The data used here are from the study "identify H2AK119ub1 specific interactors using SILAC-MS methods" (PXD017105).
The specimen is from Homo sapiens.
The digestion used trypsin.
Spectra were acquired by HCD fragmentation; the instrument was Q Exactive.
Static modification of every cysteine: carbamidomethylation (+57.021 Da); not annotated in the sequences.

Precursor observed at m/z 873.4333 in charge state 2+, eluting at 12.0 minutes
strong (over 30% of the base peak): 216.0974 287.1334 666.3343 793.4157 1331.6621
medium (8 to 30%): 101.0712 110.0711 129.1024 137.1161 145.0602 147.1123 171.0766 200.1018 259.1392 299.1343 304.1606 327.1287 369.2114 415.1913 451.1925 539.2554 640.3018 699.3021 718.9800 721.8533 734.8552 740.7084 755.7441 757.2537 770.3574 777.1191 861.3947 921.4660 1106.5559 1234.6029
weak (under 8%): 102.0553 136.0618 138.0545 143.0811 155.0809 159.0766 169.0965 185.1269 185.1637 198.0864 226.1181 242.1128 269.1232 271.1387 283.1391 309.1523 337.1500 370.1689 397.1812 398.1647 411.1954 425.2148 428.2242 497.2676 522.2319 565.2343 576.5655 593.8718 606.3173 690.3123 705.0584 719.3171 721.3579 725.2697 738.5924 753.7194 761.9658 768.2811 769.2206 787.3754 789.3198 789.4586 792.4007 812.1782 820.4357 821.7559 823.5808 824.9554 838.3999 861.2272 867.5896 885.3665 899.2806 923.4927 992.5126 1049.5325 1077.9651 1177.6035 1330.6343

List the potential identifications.
SGAAQPGAGGAQPGAAQPSR(+10.01), probability 0.99

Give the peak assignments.
101.0712  Q immonium
143.0811  int. AA
145.0602  b(2)
155.0809  int. PG
185.1269  y(1)
198.0864  b(3)-H2O
200.1018  int. AQ
216.0974  b(3)
226.1181  int. QP
259.1392  a(4)
269.1232  b(4)-H2O
271.1387  int. AAQ
283.1391  int. QPG
287.1334  b(4)
369.2114  y(3)
397.1812  b(5)-H2O
398.1647  b(5)-NH3
411.1954  int. PGAGGA
415.1913  b(5)
425.2148  int. PGAAQ
497.2676  y(4)
640.3018  b(8)
666.3343  y(15)++
721.3579  y(16)-H2O++
721.8533  y(16)-NH3++
792.4007  y(18)-H2O++
793.4157  y(8)
921.4660  y(9)
992.5126  y(10)
1049.5325  y(11)
1106.5559  y(12)
1177.6035  y(13)
1234.6029  y(14)
1331.6621  y(15)

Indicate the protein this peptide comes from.
Protein phosphatase 1 regulatory subunit 26 (PPP1R26, Q5T8A7), residues 145 to 164.

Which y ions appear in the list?
y1, y3, y4, y8, y9, y10, y11, y12, y13, y14 and y15.